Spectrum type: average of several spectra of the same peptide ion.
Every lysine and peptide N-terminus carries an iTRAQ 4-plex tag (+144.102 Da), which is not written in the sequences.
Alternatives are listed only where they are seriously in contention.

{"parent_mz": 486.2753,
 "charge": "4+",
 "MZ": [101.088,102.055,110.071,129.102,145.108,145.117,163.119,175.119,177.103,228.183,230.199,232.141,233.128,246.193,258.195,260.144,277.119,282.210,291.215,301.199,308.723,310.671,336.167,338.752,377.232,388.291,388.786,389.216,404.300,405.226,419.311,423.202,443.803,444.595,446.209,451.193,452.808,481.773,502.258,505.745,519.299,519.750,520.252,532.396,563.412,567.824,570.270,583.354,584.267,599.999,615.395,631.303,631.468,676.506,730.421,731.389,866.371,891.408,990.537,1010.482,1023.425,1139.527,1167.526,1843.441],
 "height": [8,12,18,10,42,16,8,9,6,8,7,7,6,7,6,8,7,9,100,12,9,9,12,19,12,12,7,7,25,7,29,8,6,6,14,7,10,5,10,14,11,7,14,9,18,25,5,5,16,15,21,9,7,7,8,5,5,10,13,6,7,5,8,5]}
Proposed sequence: SMREEGGFEVIKK, very high, 99%
Mods: only the fixed ones
Elemental formula: C77[13C]9H144N21[15N]3O24S
Theoretical neutral mass: 1941.0719 Da
Intensity explained: 45%
Bonds covered: 9 of 12
Protein's organism: Arabidopsis thaliana
Peak annotations:
mz,ion
291.215,y1
145.108,cleaved tag
338.752,y3++
563.412,y2
584.267,b9++
446.209,b7++
388.291,y4++
102.055,immonium E
502.258,b3-NH3
891.408,b7
452.808,y5++
282.210,y2++
631.303,b4-NH3
260.144,b3++
1167.526,b9
232.141,b1
388.786,y4++ isotope
519.750,b8++
676.506,y3
443.803,y5-H2O++
583.354,y8++
481.773,p-H2O++++
1139.527,a9

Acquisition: The sample under study is from Arabidopsis thaliana. Fragmentation mode: HCD.